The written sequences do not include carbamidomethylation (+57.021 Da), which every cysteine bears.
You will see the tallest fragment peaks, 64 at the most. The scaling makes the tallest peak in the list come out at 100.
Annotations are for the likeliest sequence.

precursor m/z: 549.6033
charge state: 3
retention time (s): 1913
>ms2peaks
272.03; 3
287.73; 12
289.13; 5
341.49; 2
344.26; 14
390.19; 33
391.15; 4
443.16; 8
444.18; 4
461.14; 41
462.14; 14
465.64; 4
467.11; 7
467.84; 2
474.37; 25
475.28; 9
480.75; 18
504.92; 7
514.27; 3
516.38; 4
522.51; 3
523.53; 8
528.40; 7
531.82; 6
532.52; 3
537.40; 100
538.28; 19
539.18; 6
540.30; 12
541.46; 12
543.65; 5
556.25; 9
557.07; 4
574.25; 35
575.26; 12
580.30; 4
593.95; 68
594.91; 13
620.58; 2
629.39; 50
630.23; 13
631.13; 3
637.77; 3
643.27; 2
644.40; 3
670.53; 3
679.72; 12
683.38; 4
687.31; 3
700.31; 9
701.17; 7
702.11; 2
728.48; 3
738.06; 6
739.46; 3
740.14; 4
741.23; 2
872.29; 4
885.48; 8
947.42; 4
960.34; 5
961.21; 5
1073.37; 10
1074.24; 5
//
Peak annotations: y2 +NR = 289.13; y3 +T = 390.19; y4 +A = 461.14; y5 +I = 574.25; y5++ = 287.73; y6 +I = 687.31; y6++ = 344.26; y8 +PY = 947.42; y8++ = 474.37; b6 = 700.31; b8 +PY = 960.34; b8++ = 480.75; b9 +I = 1073.37; b9++ = 537.40; b10++ +I = 593.95; b11++ +A = 629.39; b12++ +T = 679.72; y2-NH3 = 272.03; y4-H2O = 443.16; y5-H2O = 556.25; y3 iso1 = 391.15; y4 iso1 = 462.14; y5-H2O iso1 = 557.07; y5 iso1 = 575.26; b9 iso1 = 1074.24
Proposed sequence: THACTEPYIIATNR (85%)
Mods: only the fixed ones; Error: -0.1 ppm; Intensity explained: 70%; Cleavages seen: 6 of 13; Neutral mass: 1645.788 Da

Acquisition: Cleavage enzyme: trypsin. Ions fragmented via CID. Expect fragment mass errors of up to 0.5 m/z.